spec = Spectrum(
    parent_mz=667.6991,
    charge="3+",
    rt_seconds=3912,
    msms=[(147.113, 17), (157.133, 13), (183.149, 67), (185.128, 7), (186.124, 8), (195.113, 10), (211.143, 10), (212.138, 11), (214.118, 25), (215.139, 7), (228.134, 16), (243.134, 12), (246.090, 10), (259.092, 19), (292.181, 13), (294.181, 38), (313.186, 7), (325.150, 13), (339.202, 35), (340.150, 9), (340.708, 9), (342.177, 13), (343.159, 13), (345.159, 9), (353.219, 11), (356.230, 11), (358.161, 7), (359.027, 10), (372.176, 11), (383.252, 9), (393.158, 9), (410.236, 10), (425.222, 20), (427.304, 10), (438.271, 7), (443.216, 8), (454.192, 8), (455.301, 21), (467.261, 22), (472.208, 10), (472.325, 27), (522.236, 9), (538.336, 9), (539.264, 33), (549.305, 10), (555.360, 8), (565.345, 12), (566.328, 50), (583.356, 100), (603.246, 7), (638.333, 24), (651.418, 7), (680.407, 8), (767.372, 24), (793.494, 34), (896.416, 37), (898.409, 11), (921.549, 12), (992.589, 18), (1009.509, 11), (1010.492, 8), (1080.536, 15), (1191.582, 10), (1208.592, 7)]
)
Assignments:
m/z 583.36: b5
m/z 183.15: internal PI-CO
m/z 566.33: b5-NH3
m/z 294.18: y2
m/z 896.42: y7
m/z 339.20: b3-NH3
m/z 793.49: b7
m/z 539.26: y4
m/z 214.12: internal NV
m/z 638.33: y5
m/z 767.37: y6
m/z 467.26: internal QPIQ
m/z 455.30: b4
m/z 425.22: y3
m/z 259.09: internal EE
m/z 992.59: b9
m/z 147.11: y1
m/z 228.13: internal LN
m/z 1080.54: y9
m/z 292.18: b5++
m/z 343.16: internal EVN
m/z 325.15: internal EVN-H2O
m/z 157.13: internal AI-CO
m/z 342.18: internal NVQ
m/z 565.35: b5-H2O
m/z 921.55: b8
m/z 243.13: internal IE
m/z 1009.51: y8
m/z 356.23: b3
m/z 372.18: internal IEE
m/z 246.09: internal NM
m/z 427.30: a4
m/z 211.14: internal PI
m/z 410.24: internal PIQA
m/z 1191.58: y10-NH3
m/z 340.15: internal EEV-H2O
m/z 522.24: y4-NH3
m/z 345.16: internal VNM
m/z 340.71: b6++
m/z 393.16: internal NMF
m/z 186.12: internal NV-CO
m/z 680.41: b6
m/z 443.22: internal AIEE
m/z 555.36: a5
m/z 438.27: b4-NH3
m/z 215.14: internal IE-CO
m/z 185.13: internal AI
m/z 313.19: internal IQA
m/z 1208.59: y10
m/z 358.16: internal EEV
ID: KLNVQPIQAIEEVNMFK, probability 0.99
Chemical formula: C90H149N23O26S
Calculated mass: 2000.0765 Da
Precursor mass error: -0.5 ppm
Taxon: Madurella mycetomatis
Measured neutral mass: 2000.075 Da
Order not shown by the fragments: K1-N3

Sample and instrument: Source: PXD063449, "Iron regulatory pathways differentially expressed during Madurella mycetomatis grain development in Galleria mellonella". This sample is of Madurella mycetomatis origin. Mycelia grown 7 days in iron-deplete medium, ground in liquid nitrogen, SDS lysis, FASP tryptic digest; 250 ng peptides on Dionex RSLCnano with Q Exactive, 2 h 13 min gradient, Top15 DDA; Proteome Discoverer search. The sample: strain: MM55; material: mycelia; treatment: iron limitation; time: 7 days; medium: iron-deplete yeast nitrogen base with glucose and glutamine, pH 6.5; extract: SDS lysate, FASP tryptic digest. Peptides were generated by digestion with trypsin. Fragmentation was carried out by HCD, with Q Exactive as the instrument.